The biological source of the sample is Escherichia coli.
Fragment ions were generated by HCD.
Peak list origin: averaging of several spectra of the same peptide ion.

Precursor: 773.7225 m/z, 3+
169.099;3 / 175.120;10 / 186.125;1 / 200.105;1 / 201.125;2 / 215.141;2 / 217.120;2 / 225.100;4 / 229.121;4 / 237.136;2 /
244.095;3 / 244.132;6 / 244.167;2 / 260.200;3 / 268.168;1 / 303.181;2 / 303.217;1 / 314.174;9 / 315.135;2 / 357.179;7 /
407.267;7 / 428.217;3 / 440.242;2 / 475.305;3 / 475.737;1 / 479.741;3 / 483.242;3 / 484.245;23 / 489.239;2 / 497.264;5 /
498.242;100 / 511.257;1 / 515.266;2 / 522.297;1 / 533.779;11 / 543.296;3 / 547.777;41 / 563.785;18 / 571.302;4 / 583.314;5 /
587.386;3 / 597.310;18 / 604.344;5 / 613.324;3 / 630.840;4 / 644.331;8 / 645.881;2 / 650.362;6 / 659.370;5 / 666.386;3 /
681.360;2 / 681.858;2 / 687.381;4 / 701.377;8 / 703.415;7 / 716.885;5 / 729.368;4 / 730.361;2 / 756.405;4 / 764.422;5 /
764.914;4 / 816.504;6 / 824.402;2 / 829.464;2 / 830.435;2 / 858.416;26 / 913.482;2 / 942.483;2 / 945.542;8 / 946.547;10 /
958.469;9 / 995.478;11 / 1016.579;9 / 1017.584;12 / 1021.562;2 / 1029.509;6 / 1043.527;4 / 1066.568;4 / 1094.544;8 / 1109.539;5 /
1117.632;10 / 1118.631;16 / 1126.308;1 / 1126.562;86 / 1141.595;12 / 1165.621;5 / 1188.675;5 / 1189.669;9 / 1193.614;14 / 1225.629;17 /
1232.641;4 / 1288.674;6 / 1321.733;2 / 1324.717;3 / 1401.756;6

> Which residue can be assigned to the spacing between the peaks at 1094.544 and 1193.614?
Gap of 99.070 observed, consistent with residue mass 99.068 for valine (V).

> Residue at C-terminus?
The residue is arginine (R).

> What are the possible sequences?
ASRVEWEHVVPAWQFGHQR (confidence 99%)

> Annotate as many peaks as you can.
498.242 → b8++
1126.562 → y9
547.777 → b9++
858.416 → b7
563.785 → y9++
597.310 → b10++
1225.629 → y10
1193.614 → b10
995.478 → b8
175.120 → y1
958.469 → y7
644.331 → y5
701.377 → a6
1094.544 → b9
1029.509 → y8
1165.621 → a10
497.264 → y4
1109.539 → y9-NH3
729.368 → b6
571.302 → int RVEW
229.121 → int VE
613.324 → y10++
1324.717 → y11
479.741 → y7++
169.099 → int PA
483.242 → int PAWQ
543.296 → b5
303.181 → y2
489.239 → b8-H2O++
201.125 → int VE-CO
681.858 → b12++ isotope
681.360 → b12++
237.136 → int HV
440.242 → y3
730.361 → b6 isotope
268.168 → int VPA

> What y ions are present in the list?
y1, y2, y3, y4, y5, y7, y8, y9, y10 and y11.